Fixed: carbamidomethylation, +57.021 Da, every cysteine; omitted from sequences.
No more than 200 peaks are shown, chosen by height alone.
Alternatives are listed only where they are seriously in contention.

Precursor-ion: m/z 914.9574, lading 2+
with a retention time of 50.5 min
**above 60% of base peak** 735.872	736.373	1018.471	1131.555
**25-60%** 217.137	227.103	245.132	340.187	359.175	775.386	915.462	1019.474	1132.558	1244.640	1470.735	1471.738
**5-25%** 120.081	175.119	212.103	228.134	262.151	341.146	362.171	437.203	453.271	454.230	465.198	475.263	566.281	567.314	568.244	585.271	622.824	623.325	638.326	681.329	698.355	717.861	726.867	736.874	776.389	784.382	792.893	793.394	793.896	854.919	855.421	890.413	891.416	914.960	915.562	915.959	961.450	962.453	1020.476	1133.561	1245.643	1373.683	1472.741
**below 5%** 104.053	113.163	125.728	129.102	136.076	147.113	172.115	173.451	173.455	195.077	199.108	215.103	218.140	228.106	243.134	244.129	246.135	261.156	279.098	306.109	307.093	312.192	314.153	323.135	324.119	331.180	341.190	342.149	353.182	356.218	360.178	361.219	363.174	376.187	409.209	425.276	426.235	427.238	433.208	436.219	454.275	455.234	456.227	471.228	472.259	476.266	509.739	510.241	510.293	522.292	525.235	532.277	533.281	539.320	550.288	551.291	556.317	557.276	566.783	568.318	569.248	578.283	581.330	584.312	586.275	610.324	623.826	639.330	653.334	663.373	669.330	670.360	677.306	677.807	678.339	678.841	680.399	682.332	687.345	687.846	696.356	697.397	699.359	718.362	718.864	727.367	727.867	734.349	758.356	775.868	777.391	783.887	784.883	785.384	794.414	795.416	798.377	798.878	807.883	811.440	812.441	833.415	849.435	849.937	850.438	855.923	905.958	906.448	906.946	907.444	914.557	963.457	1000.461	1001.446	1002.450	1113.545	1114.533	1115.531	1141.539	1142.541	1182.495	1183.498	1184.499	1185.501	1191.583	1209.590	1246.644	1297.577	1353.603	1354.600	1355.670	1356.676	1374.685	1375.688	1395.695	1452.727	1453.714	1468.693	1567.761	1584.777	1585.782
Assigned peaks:
175.119  y1 +R
262.151  y2 +S
361.219  y3 +V
475.263  y4 +N
638.326  y5 +Y
775.386  y6 +H
890.413  y7 +D
961.450  y8 +A
1018.471  y9 +G
509.739  y9^2
1131.555  y10 +L
566.281  y10^2
1244.640  y11 +I
622.824  y11^2
1373.683  y12 +E
687.345  y12^2
1470.735  y13 +P
735.872  y13^2
1584.777  y14 +N
792.893  y14^2
849.435  y15^2 +L
245.132  b2 +ML
359.175  b3 +N
456.227  b4 +P
585.271  b5 +E
698.355  b6 +I
811.440  b7 +L
1191.583  b11
1468.693  b13 +YN
1567.761  b14 +V
784.382  b14^2
758.356  y6-17
1000.461  y9-18
1001.446  y9-17
1113.545  y10-18
1114.533  y10-17
557.276  y10-18^2
1355.670  y12-18
678.339  y12-18^2
1452.727  y13-18
1453.714  y13-17
726.867  y13-18^2
783.887  y14-18^2
568.244  b5-17
681.329  b6-17
794.414  b7-17
775.868  b14-17^2
217.137  a2
331.180  a3
670.360  a6
905.958  p-18^2
906.448  p-17^2
914.960  p^2
199.108  internal-PE-28
212.103  internal-NP
227.103  internal-PE
228.134  internal-LN
243.134  internal-EI
323.135  internal-NPE-18
340.187  internal-PEI
341.146  internal-NPE
356.218  internal-EIL
453.271  internal-PEIL
454.230  internal-LNPE
510.293  internal-PEILG
581.330  internal-PEILGA
104.053  imm M
136.076  imm Y
218.140  a2+i
228.106  internal-PE+i
246.135  b2+i
341.190  internal-PEI+i
342.149  internal-NPE+i
360.178  b3+i
454.275  internal-PEIL+i
455.234  internal-LNPE+i
476.266  y4+i
510.241  y9^2+i
566.783  y10^2+i
569.248  b5-17+i
586.275  b5+i
623.325  y11^2+i
623.826  y11^2+2i
639.330  y5+i
678.841  y12-18^2+i
682.332  b6-17+i
687.846  y12^2+i
699.359  b6+i
727.367  y13-18^2+i
727.867  y13-18^2+2i
736.373  y13^2+i
736.874  y13^2+2i
776.389  y6+i
777.391  y6+2i
784.883  b14^2+i
785.384  b14^2+2i
793.394  y14^2+i
793.896  y14^2+2i
795.416  b7-17+i
812.441  b7+i
849.937  y15^2+i
850.438  y15^2+2i
891.416  y7+i
906.946  p-17^2+i
907.444  p-17^2+2i
915.462  p^2+i
915.959  p^2+2i
962.453  y8+i
963.457  y8+2i
1002.450  y9-17+i
1019.474  y9+i
1020.476  y9+2i
1115.531  y10-17+i
1132.558  y10+i
1133.561  y10+2i
1245.643  y11+i
1246.644  y11+2i
1356.676  y12-18+i
1374.685  y12+i
1375.688  y12+2i
1471.738  y13+i
1472.741  y13+2i
1585.782  y14+i
Best hit: MLNPEILGADHYNVSR
Probability: 99%
Alternatives: nothing close
Matched intensity: 87%
Bond coverage: 15 of 15
Taxon: Sulfurospirillum multivorans
Observed mass: 1827.900 Da
Stretches of unproven order: none

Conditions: Species in the dataset: Sulfurospirillum multivorans and Sulfurospirillum cavolei NBRC 109482. Sample details: material: cells; extract: crude extract, short SDS gel cleanup. Enzyme used for proteolysis: trypsin. MS/MS on Orbitrap Fusion, fragmentation by HCD.